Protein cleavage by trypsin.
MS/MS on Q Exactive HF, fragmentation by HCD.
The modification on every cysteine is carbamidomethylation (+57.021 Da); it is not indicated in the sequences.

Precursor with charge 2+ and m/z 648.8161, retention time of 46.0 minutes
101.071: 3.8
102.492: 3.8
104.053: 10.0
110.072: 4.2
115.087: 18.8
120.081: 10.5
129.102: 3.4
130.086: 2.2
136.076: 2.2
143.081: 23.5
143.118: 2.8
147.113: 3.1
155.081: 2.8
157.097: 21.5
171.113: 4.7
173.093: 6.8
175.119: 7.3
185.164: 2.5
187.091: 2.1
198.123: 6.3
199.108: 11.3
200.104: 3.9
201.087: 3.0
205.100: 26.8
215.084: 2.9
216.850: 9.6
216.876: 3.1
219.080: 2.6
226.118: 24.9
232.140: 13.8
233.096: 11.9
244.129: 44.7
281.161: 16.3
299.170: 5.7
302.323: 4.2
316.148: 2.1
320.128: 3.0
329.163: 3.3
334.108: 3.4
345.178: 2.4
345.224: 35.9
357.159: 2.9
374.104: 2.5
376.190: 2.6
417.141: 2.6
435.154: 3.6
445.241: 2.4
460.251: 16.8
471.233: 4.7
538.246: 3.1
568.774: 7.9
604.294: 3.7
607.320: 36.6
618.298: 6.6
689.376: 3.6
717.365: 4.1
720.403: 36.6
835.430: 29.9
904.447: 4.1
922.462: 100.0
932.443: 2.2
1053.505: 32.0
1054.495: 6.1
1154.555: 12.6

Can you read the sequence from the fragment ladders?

Given a precursor m/z of 648.8161 and a charge of 2+, the neutral mass equals 1295.618 Da.

y series (read from the C-terminus; start 19.018, water plus a proton):
y1 175.119: +156.101 = R
y2 232.140: +57.021 = G
y3 345.224: +113.084 = L/I
y4 460.251: +115.027 = D
y5 607.320: +147.069 = F
y6 720.403: +113.083 = L/I
y7 835.430: +115.027 = D
y8 922.462: +87.032 = S
y9 1053.505: +131.043 = M
y10 1154.555: +101.050 = T
Whole peptide (MH+) minus the last y ion: 142.07 = possibly A + A

b series, read from the N-terminus, starting from a proton (1.007):
b2 143.081: +142.074 = possibly A + A
b3 244.129: +101.048 = T

These singly charged ions give only part of the sequence: <142.074>TMSDLFDLGR. L stands for leucine or isoleucine, which have the same mass.

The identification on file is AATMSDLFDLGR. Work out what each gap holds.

The gap of 142.074 is AA, calculated 142.074.
Total: 1295.618 Da calculated, 1295.618 Da from the precursor.

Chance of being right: 99%
Labelled peaks:
m/z 175.119: y1
m/z 232.140: y2
m/z 345.224: y3
m/z 460.251: y4
m/z 607.320: y5
m/z 720.403: y6
m/z 835.430: y7
m/z 922.462: y8
m/z 1053.505: y9
m/z 1154.555: y10
m/z 143.081: b2
m/z 244.129: b3
m/z 904.447: y8-H2O
m/z 568.774: y10-H2O++
m/z 604.294: y11-H2O++
m/z 226.118: b3-H2O
m/z 357.159: b4-H2O
m/z 115.087: a2
m/z 143.118: LG-CO internal
m/z 155.081: AT-H2O internal
m/z 171.113: LG internal
m/z 173.093: AT internal
m/z 205.100: TM-CO internal
m/z 215.084: TM-H2O internal
m/z 219.080: MS internal
m/z 233.096: TM internal
m/z 316.148: SDL internal
m/z 320.128: TMS internal
m/z 334.108: MSD internal
m/z 435.154: TMSD internal
m/z 104.053: M immonium
m/z 120.081: F immonium